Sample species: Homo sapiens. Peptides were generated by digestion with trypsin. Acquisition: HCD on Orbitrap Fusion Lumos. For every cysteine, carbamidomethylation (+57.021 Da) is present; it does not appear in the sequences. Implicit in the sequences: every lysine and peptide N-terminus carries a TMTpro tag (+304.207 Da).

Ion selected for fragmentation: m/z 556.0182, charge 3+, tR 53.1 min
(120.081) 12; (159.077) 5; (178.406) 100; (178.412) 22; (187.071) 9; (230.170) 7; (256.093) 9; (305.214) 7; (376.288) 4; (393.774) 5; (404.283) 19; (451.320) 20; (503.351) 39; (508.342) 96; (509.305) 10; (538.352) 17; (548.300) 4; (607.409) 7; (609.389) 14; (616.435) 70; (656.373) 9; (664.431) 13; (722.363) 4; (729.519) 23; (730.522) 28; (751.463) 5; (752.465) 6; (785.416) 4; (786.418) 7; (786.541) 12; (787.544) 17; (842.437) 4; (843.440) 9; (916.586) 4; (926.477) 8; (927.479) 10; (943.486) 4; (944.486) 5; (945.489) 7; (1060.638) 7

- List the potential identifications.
  VVLIGESGVGK
Conf.: high, 99%
Competing matches: n/a

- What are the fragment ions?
  y1+ = 451.320, y2+ = 508.342, y3+ = 607.409, y4+ = 664.431, y5+ = 751.463, b1+ = 404.283, b2+ = 503.351, b3+ = 616.435, b4+ = 729.519, b5+ = 786.541, a1+ = 376.288, int GE-CO = 159.077, int GE = 187.071, whole tag = 305.214
Likely interfering peptide: GFFEGTIASK [z=3] - b2+ = 509.305, y2+ = 538.352, y3+ = 609.389, b3+ = 656.373, b4+ = 785.416, b5+ = 842.437, b6+ = 943.486